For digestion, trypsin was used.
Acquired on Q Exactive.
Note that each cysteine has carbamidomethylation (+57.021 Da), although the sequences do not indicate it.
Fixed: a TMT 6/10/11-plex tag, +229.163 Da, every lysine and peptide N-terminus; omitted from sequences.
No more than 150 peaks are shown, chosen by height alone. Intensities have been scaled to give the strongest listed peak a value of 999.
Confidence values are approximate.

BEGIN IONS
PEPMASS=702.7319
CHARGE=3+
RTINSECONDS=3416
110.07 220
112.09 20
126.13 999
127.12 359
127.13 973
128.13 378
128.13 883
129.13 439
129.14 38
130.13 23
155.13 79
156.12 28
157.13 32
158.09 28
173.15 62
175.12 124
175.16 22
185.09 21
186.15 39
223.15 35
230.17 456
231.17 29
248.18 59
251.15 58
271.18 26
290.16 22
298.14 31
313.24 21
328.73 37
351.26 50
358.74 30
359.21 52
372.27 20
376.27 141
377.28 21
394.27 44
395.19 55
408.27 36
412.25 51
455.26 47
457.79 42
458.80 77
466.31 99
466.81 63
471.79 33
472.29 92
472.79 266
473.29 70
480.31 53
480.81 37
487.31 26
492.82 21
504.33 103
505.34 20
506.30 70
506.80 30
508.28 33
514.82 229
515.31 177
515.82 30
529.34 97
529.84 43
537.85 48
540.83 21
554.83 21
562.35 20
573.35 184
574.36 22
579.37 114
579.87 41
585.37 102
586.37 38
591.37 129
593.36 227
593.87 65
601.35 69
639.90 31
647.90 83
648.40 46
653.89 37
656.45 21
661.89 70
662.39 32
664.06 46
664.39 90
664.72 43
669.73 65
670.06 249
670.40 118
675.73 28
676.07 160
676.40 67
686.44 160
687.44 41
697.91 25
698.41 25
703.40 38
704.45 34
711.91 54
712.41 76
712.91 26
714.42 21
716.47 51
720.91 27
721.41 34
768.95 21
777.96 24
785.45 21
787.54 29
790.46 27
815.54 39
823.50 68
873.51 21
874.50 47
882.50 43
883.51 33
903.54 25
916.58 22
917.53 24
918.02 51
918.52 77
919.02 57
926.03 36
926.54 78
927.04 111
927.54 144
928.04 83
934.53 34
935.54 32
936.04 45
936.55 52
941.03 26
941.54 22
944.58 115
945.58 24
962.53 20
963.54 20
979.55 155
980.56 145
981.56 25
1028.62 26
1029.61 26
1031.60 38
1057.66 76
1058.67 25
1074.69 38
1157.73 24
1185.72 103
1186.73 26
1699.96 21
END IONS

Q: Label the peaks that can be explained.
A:
y1+ +K 376.27
y2+ +Q 504.33
y10++ 874.50
b1+ +E 359.21
b2+ +K 716.47
b2++ 358.74
b3+ +V 815.54
b3++ 408.27
b4+ +E 944.58
b4++ 472.79
b5+ +L 1057.66
b5++ 529.34
b6+ +Q 1185.72
b6++ 593.36
b7++ +H 661.89
y2-NH3+ 487.31
y3-H3PO4+ 573.35
y4-H3PO4+ 686.44
y5-H3PO4+ 823.50
y5-H3PO4++ 412.25
a3+ 787.54
a4+ 916.58
a6+ 1157.73
int(KVE) 586.37
immonium H 110.07
cleaved tag 230.17
reporter 126.13
reporter 127.12
reporter 127.13
reporter 128.13
reporter 128.13
reporter 129.13
reporter 129.14
reporter 130.13
cleaved tag 13C 231.17
y1+ 13C 377.28
b4++ 13C 473.29
y2+ 13C 505.34
b5++ 13C 529.84
y3-H3PO4+ 13C 574.36
b6++ 13C 593.87
b7++ 13C 662.39
y4-H3PO4+ 13C 687.44
b4+ 13C 945.58
b5+ 13C 1058.67
b6+ 13C 1186.73

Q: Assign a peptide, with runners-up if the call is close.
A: EKVELQHIS[+79.9663]QK
Estimated probability: 90%

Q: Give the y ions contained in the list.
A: y1, y2 and y10.